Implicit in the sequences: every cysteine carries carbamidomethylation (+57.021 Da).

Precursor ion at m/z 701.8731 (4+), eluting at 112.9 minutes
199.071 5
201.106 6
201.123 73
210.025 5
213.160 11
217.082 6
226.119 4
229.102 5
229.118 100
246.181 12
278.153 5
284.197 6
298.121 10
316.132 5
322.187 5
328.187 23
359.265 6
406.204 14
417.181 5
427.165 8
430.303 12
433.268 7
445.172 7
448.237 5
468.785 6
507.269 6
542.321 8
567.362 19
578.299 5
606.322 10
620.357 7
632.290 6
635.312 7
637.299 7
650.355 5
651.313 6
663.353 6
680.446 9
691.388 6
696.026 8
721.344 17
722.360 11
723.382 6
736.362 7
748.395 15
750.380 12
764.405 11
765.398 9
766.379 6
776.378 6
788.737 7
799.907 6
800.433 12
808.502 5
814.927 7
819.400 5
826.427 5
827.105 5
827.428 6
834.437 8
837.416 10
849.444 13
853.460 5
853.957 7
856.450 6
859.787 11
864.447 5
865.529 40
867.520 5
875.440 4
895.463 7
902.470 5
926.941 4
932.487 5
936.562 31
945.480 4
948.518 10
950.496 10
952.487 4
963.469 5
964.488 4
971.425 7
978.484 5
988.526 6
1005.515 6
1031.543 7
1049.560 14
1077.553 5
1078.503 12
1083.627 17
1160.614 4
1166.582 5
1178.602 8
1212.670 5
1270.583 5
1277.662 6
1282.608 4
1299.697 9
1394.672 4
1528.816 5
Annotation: 246.181 y2 +VK | 359.265 y3 +I | 430.303 y4 +A | 567.362 y5 +H | 680.446 y6 +I | 808.502 y7 +Q | 865.529 y8 +G | 433.268 y8^2+ | 936.562 y9 +A | 468.785 y9^2+ | 1083.627 y10 +F | 542.321 y10^2+ | 1212.670 y11 +E | 1299.697 y12 +S | 650.355 y12^2+ | 764.405 y14^2+ +PM | 814.927 y15^2+ +T | 864.447 y16^2+ +V | 788.737 y22^3+ | 826.427 y23^3+ +L | 902.470 y25^3+ +EV | 229.118 b2 +VE | 328.187 b3 +V | 978.484 b9 | 1077.553 b10 +V | 1277.662 b12 +VT | 201.123 a2 | 950.496 a9 | 1049.560 a10 | 199.071 int SE-H2O | 201.106 int PM-CO | 213.160 int VL | 217.082 int SE | 229.102 int PM | 284.197 int VLA | 298.121 int PMS-H2O | 316.132 int PMS | 322.187 int IHA | 417.181 int TPMS | 445.172 int PMSE
Best candidate: VEVLAEEAHVVTPMSEFAGQIHAIVK
Estimated confidence: 0.99
Other candidates: none in contention
Formula: C126H202N32O38S; Calculated mass: 2803.4579 Da; Precursor mass error: +1.9 ppm; Bonds covered: 19 of 25; Species: Nematostella vectensis; Order taken from the database: A5-H9, P13-M14, V25-K26

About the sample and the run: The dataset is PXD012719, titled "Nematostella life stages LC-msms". Organism(s): Nematostella vectensis. Proteins were subjected to digestion with trypsin. The spectra come from Q Exactive, and fragmentation was by HCD.